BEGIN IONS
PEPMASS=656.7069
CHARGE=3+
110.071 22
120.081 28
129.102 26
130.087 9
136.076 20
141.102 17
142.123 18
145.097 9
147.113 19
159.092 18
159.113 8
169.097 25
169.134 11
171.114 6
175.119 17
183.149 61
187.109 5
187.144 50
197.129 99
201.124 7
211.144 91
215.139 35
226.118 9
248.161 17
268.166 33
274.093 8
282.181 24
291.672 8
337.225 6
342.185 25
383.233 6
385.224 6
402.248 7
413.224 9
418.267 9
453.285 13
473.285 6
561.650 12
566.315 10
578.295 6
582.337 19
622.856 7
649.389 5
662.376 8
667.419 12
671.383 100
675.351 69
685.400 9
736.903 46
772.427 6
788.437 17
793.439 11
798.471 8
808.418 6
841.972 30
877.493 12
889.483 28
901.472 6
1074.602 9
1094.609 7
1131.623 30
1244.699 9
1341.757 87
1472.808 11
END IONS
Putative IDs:
1. ITAPLMPLGK[Carbamidomethyl]TLPC[Carbamidomethyl]GLTK	0.90
Mods: carbamidomethylation on K10 and carbamidomethylation on C14
Molecular formula: C88H154N22O24S2
Theoretical neutral mass: 1967.0948 Da
Precursor mass error: +2.1 ppm
Explained intensity: 80%
Bond coverage: 15 of 17
Interpreted peaks: 671.383 is y12 2+ | 197.129 is b2-H2O | 211.144 is PL internal | 1341.757 is y12 | 675.351 is y6 | 183.149 is PL-CO internal | 187.144 is a2 | 736.903 is y13 2+ | 215.139 is b2 | 268.166 is b3-H2O | 1131.623 is y10 | 841.972 is y15 2+ | 889.483 is y8 | 129.102 is y1-H2O | 169.097 is AP internal | 342.185 is PLM internal | 282.181 is APL internal | 147.113 is y1 | 248.161 is y2 | 788.437 is y7 | 141.102 is AP-CO internal | 453.285 is PLGK[Carbamidomethyl] internal | 667.419 is PLGK[Carbamidomethyl]TL internal | 877.493 is y16 2+ | 561.650 is y15 3+ | 793.439 is y14 2+ | 1472.808 is y13 | 566.315 is y10 2+ | 413.224 is APLM internal | 1244.699 is y11 | 418.267 is y4 | 130.087 is y1-NH3 | 1074.602 is y9 | 662.376 is y12-H2O 2+ | 622.856 is y11 2+ | 201.124 is y4-NH3 2+ | 383.233 is b4 | 578.295 is y5 | 171.114 is LG internal

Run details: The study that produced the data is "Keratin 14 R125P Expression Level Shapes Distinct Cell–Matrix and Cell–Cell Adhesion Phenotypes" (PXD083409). The origin of the sample is Homo sapiens. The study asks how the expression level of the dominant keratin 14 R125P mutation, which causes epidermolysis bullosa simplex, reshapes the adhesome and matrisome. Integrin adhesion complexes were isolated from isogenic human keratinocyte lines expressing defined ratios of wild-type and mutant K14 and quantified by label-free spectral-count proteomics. Sample details: material: integrin adhesion complexes from keratinocytes; time: 72 h culture; extract: DTBP-crosslinked integrin adhesion complex isolation, in-gel trypsin digestion. Protease used: trypsin. Acquisition instrument: Q Exactive HF.